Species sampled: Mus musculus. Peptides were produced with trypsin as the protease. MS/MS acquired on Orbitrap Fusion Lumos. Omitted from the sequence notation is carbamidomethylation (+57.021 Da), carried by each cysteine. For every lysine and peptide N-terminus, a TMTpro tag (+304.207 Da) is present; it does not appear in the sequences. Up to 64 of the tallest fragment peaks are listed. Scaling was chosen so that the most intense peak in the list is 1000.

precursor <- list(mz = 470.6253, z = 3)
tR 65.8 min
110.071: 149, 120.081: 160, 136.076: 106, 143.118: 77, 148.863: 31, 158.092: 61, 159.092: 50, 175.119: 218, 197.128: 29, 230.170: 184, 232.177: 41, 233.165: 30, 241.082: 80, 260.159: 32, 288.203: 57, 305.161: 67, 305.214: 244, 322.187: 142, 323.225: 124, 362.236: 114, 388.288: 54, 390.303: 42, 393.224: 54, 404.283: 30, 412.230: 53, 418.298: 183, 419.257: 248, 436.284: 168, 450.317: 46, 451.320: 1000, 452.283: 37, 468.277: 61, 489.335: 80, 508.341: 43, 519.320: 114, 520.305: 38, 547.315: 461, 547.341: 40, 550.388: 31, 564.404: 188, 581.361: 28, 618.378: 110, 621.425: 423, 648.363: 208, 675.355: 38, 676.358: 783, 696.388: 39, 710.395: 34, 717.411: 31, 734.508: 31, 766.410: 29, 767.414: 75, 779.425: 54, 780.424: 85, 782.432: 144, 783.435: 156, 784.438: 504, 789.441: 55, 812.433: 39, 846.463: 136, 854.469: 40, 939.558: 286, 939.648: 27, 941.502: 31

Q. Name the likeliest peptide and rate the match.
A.
- GGQELGLK: 0.99

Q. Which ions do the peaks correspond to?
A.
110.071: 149 unassigned, 120.081: 160 unassigned, 136.076: 106 unassigned, 143.118: 77 unassigned, 148.863: 31 unassigned, 158.092: 61 unassigned, 159.092: 50 unassigned, 175.119: 218 unassigned, 197.128: 29 unassigned, 230.170: 184 unassigned, 232.177: 41 unassigned, 233.165: 30 unassigned, 241.082: 80 unassigned, 260.159: 32 unassigned, 288.203: 57 unassigned, 305.161: 67 unassigned, 305.214: 244 tag ion, 322.187: 142 unassigned, 323.225: 124 unassigned, 362.236: 114 b_1, 388.288: 54 unassigned, 390.303: 42 unassigned, 393.224: 54 unassigned, 404.283: 30 unassigned, 412.230: 53 unassigned, 418.298: 183 unassigned, 419.257: 248 b_2, 436.284: 168 unassigned, 450.317: 46 unassigned, 451.320: 1000 y_1, 452.283: 37 unassigned, 468.277: 61 unassigned, 489.335: 80 unassigned, 508.341: 43 unassigned, 519.320: 114 a_3, 520.305: 38 unassigned, 547.315: 461 b_3, 547.341: 40 unassigned, 550.388: 31 unassigned, 564.404: 188 y_2, 581.361: 28 unassigned, 618.378: 110 unassigned, 621.425: 423 y_3, 648.363: 208 a_4, 675.355: 38 unassigned, 676.358: 783 b_4, 696.388: 39 unassigned, 710.395: 34 unassigned, 717.411: 31 unassigned, 734.508: 31 y_4, 766.410: 29 unassigned, 767.414: 75 unassigned, 779.425: 54 unassigned, 780.424: 85 unassigned, 782.432: 144 unassigned, 783.435: 156 unassigned, 784.438: 504 unassigned, 789.441: 55 b_5, 812.433: 39 unassigned, 846.463: 136 b_6, 854.469: 40 unassigned, 939.558: 286 unassigned, 939.648: 27 unassigned, 941.502: 31 unassigned

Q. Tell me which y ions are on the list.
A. y1, y2, y3 and y4.

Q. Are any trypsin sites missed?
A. There are none.

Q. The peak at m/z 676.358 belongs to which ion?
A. The peak at m/z 676.358 is the ion b_4, which here means the first 4 residues (GGQE), charge 1+.

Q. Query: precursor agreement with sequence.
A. Referenced to the computed m/z of 470.6251, the error is +0.4 ppm.